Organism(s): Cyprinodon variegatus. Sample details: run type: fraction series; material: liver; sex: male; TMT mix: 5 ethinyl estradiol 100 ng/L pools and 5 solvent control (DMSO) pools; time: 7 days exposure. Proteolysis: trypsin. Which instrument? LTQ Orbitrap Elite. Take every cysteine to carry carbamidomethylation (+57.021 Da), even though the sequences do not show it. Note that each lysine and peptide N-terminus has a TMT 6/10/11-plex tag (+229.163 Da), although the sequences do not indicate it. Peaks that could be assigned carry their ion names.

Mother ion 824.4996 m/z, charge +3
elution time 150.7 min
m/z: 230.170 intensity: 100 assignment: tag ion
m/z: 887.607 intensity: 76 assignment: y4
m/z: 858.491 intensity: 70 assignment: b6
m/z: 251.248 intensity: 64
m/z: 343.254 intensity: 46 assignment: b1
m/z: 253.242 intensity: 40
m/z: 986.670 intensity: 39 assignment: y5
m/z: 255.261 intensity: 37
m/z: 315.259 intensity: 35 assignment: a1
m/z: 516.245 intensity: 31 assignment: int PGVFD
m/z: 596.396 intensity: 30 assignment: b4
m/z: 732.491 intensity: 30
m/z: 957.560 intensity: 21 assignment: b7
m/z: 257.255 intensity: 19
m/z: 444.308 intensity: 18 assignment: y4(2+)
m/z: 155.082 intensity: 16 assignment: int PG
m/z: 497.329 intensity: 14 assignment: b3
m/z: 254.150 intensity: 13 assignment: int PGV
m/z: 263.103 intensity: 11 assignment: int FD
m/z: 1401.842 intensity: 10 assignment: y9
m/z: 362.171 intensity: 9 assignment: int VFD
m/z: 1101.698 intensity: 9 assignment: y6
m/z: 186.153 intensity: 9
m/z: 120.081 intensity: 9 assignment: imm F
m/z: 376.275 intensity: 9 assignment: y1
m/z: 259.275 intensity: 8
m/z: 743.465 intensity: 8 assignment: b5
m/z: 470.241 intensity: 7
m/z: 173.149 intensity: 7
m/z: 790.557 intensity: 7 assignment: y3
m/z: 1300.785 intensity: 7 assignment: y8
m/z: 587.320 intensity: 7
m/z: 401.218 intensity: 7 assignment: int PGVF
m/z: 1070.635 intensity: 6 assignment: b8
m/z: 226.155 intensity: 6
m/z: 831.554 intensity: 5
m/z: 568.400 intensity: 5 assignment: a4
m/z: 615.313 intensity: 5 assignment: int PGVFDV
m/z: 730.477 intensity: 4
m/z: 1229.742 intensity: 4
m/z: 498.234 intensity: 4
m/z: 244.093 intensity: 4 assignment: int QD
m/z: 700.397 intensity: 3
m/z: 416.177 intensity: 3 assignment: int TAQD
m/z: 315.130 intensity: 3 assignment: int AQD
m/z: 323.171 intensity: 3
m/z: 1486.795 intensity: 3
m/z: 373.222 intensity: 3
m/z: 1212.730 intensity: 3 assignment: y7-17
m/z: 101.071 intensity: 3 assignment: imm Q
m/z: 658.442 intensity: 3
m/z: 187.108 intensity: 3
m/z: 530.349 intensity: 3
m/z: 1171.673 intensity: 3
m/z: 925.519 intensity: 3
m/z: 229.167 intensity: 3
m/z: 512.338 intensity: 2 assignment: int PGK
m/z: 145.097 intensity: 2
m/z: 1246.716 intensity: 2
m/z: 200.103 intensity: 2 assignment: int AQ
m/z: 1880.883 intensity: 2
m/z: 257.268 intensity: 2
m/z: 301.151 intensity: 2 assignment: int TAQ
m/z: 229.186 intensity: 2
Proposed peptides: {"LPGVFDVITAQDVPGKK": "99%"}
Calculated mass: 2470.4768 Da
Share of listed intensity explained: 69%
Bonds covered: 13 of 16
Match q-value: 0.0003
Measured neutral mass: 2470.477 Da
Stretches of unproven order: P2-G3, A10-Q11, G15-K16